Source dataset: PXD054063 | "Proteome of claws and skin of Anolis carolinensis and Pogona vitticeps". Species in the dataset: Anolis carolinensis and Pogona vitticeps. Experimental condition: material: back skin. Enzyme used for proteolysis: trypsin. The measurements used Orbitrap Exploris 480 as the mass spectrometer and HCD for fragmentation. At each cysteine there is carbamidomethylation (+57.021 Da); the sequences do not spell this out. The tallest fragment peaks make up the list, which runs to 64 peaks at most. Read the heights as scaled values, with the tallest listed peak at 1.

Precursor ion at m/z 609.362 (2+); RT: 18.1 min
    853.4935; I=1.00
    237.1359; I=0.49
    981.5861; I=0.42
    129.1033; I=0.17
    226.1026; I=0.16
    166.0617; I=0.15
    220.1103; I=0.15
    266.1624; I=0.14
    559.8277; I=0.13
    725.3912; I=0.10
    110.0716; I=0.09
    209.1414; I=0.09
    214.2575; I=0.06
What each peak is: 110.0716: imm. H, 129.1033: y1-H2O, 209.1414: a2, 237.1359: b2, 266.1624: int(HK), 559.8277: y9 2+, 853.4935: y7, 981.5861: y8
Interpretation: VHKPPRVQEK
Certainty: 90%
Precursor neutral mass: 1216.709 Da
Residues whose order the peaks leave open: P4-K10